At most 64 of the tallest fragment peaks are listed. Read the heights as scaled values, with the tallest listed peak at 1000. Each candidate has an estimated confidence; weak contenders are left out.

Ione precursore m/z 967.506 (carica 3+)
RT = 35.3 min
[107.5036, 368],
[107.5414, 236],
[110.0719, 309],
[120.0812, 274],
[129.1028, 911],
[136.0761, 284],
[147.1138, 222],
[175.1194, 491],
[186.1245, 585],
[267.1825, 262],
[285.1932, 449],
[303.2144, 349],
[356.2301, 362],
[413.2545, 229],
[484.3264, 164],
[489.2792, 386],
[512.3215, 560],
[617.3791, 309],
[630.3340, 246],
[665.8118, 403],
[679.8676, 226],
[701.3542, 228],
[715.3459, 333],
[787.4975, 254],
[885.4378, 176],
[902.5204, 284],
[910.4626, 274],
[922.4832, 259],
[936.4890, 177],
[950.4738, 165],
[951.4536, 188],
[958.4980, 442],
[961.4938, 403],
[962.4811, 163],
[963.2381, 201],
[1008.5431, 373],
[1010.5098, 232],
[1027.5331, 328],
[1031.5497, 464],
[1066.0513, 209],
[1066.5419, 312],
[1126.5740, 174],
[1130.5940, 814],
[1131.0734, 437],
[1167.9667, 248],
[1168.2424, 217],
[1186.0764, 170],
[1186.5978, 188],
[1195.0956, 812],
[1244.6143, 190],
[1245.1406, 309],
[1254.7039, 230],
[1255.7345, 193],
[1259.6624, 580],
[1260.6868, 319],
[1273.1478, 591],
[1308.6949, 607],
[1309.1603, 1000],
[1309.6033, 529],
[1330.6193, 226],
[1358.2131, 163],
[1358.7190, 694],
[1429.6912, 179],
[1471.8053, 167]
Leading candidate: GKVAGVEEDTATGDVIVEVEDAVKGEKR
Chance of being right: 0.99
Mods: none; Formula: C122H206N34O47; Theoretical neutral mass: 2899.4775 Da; Share of listed intensity explained: 51%; Bond coverage: 18 of 27; From protein: Heterodisulfide reductase, putative (DVU_0848, Q72DT1); Residues: 310-337; Species: Nitratidesulfovibrio vulgaris; Neutral mass: 2899.496 Da; Residues the ladder does not order: G1-K2, T10-A11, T12-D14, E18-V19, D21-V23, G25-E26
Peak annotations:
175.1194 y1
186.1245 b2
267.1825 b3-H2O
285.1932 b3
303.2144 y2
356.2301 b4
413.2545 b5
484.3264 a6
489.2792 y4
512.3215 b6
617.3791 y5
630.3340 y11(2+)
665.8118 b14(2+)
679.8676 y12(2+)
715.3459 b15(2+)
885.4378 b9
902.5204 y8
922.4832 y17(2+)
961.4938 precursor-H2O(3+)
1008.5431 y19(2+)
1031.5497 y9
1066.0513 y20(2+)
1186.0764 y22-H2O(2+)
1186.5978 y22-NH3(2+)
1195.0956 y22(2+)
1244.6143 y23(2+)
1259.6624 y11
1273.1478 y24(2+)
1330.6193 b14
1358.7190 y12
1429.6912 b15
1471.8053 y13

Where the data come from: Species in the dataset: Nitratidesulfovibrio vulgaris str. Hildenborough and Methanococcus maripaludis S2. The sample: material: whole cells; medium: CCMA medium, anaerobic, 37 °C; time: stationary phase. Protease: trypsin. For these measurements the instrument was Orbitrap Exploris 480 and fragmentation was done by HCD.